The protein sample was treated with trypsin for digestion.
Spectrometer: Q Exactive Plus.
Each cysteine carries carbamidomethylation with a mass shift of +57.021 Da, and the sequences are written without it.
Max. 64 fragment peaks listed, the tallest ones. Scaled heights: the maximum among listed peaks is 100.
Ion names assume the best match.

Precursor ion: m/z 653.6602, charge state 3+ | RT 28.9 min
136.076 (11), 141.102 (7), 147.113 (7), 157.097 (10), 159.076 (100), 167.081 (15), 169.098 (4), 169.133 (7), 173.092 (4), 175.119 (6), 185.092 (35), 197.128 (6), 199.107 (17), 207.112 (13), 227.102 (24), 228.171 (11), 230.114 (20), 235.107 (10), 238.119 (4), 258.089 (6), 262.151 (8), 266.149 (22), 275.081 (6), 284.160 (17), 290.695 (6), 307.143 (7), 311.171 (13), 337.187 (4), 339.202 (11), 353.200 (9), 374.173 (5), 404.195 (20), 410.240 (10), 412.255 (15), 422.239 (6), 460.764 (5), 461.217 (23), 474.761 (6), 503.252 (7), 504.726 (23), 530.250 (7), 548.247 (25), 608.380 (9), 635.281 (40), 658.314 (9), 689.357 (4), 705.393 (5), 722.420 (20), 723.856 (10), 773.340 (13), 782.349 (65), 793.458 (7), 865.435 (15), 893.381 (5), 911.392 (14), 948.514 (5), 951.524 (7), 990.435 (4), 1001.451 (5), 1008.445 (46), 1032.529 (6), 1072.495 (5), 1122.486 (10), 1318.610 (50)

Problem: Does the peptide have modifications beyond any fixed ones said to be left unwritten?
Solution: No, none.

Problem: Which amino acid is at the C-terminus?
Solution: Lysine, written K.

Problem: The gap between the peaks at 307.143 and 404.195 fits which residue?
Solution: Taking the difference yields 97.052, in agreement with proline (P), residue mass 97.053.

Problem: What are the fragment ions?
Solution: 147.11: y1 +K; 307.14: y2 +C; 404.20: y3 +P; 461.22: y4 +G; 548.25: y5 +S; 635.28: y6 +S; 782.35: y7 +F; 911.39: y8 +E; 1008.45: y9 +P; 504.73: y9++; 1122.49: y10 +N; 1318.61: y12 +PV; 723.86: y13++ +K; 865.44: y16++ +PSV; 159.08: b2 +SA; 230.11: b3 +A; 951.52: b10; 893.38: y8-H2O; 990.44: y9-H2O; 410.24: b9-H2O++; 141.10: int(AP-CO); 157.10: int(PS-CO); 167.08: int(PS-H2O); 169.10: int(AP); 169.13: int(PV-CO); 185.09: int(PS); 197.13: int(PV); 199.11: int(PE-CO); 207.11: int(FS-CO); 227.10: int(PE); 228.17: int(VK); 235.11: int(FS); 258.09: int(PC); 266.15: int(PSV-H2O); 284.16: int(PSV); 311.17: int(PVN); 374.17: int(PEF); 412.26: int(PSVK); 608.38: int(PSVKPV)

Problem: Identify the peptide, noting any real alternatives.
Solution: SAAPSVKPVNPEFSSGPCK [high]

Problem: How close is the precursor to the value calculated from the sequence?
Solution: Error +1.0 ppm vs. calculated m/z 653.6595.

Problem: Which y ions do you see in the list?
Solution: y1, y2, y3, y4, y5, y6, y7, y8, y9, y10, y12, y13 and y16.

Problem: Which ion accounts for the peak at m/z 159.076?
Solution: The ion observed at m/z 159.076 is b2. It represents the first 2 residues (SA), charge 1+.

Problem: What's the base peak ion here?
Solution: m/z 159.076 is b2: the first 2 residues (SA), charge 1+.